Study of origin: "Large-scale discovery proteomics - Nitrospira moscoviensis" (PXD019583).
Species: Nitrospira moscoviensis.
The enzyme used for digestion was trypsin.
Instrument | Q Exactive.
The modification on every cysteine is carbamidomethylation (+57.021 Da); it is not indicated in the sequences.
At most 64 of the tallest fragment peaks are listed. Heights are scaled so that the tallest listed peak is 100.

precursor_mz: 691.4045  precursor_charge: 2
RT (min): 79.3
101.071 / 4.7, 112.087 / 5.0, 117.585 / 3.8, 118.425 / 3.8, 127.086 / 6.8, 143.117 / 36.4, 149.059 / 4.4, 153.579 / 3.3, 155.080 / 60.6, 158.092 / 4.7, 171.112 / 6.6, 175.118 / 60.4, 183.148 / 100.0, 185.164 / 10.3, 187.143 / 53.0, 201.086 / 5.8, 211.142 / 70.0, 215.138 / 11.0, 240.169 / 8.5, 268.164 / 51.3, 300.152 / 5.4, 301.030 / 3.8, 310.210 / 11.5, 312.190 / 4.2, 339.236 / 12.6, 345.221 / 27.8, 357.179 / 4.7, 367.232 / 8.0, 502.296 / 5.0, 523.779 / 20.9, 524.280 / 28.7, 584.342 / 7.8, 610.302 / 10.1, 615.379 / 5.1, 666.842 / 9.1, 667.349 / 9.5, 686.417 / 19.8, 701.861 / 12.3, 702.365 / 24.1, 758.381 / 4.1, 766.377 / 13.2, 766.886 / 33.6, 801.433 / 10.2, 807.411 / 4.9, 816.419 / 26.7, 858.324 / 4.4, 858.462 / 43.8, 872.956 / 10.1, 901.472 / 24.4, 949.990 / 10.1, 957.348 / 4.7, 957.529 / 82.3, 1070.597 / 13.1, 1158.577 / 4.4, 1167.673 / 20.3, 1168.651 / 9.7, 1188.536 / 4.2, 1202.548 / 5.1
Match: TIPIVGDAILVDR, probability 99%
Theoretical neutral mass: 1380.7977 Da; Precursor error: -2.3 ppm; Share of listed intensity explained: 32%; Backbone bonds with an ion: 8 of 12; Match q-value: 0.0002; Measured neutral mass: 1380.794 Da
Matched peaks:
m/z 112.087: immonium R-NH3
m/z 158.092: y1-NH3
m/z 175.118: y1
m/z 187.143: a2
m/z 215.138: b2
m/z 300.152: int. DAI
m/z 310.210: int. PIV
m/z 312.190: b3
m/z 367.232: int. PIVG
m/z 502.296: y4
m/z 584.342: y11++
m/z 615.379: y5
m/z 686.417: y6
m/z 858.462: y8
m/z 957.529: y9
m/z 1167.673: y11